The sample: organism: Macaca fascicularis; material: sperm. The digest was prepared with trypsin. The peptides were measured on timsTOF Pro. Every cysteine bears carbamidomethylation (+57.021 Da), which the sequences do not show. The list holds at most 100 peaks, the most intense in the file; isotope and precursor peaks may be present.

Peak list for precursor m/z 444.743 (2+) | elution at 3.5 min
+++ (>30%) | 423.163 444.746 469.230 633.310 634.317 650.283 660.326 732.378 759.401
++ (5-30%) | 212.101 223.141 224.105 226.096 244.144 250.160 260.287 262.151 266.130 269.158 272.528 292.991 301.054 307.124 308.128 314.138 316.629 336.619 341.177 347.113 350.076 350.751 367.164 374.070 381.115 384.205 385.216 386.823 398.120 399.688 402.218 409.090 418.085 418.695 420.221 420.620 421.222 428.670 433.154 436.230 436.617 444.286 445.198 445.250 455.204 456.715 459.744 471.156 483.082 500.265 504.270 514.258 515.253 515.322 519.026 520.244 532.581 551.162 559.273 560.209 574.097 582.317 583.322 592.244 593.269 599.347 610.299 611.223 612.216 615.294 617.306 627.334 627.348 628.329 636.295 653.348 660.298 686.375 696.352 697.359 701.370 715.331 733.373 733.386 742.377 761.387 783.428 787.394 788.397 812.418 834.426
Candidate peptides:
1) RVEESLR | tentative
2) RVEELSR | speculative
Another sequence also explains some of the peaks.
Observed mass: 887.471 Da
Peak identities (top candidate):
y4	504.270
y5 +E	633.310
y6 +V	732.378
b3 +RVE	385.216
b4 +E	514.258
y5-H2O	615.294
b6-H2O	696.352
prec-NH3^2+	436.230
y5 13C	634.317
b6-H2O 13C	697.359
y6 13C	733.386